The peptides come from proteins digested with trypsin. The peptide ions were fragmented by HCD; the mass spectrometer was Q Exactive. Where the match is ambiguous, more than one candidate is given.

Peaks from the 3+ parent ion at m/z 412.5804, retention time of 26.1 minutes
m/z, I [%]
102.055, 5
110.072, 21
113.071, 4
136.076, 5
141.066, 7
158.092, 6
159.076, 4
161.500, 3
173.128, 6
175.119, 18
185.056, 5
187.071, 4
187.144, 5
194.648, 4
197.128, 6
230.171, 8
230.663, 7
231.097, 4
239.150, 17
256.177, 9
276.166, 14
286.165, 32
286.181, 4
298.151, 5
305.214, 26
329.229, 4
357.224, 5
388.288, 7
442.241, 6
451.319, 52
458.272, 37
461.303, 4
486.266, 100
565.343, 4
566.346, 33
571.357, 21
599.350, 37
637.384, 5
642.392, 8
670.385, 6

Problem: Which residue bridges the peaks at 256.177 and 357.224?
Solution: A gap of 101.047 fits threonine (T), residue mass 101.048.

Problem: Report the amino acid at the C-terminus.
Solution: K, lysine.

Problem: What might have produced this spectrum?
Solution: VRTELADK[TMTpro] (confidence 0.99)

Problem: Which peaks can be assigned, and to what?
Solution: 102.055 [imm. E], 159.076 [internal AD-CO], 187.071 [internal AD], 231.097 [internal TE], 239.150 [b2-NH3], 256.177 [b2], 305.214 [whole tag], 329.229 [a3], 357.224 [b3], 451.319 [y1], 458.272 [a4], 486.266 [b4], 566.346 [y2], 571.357 [a5], 599.350 [b5], 637.384 [y3], 642.392 [a6], 670.385 [b6]

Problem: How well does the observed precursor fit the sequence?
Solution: Since the calculated m/z is 412.5808, the error works out to -1.0 ppm.

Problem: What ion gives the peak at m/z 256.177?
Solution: mz=256.177; ion=b2; description=the first 2 residues (VR), charge 1+

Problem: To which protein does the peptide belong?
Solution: Myosin-9 (MYH9, P35579), residues 1267 to 1274.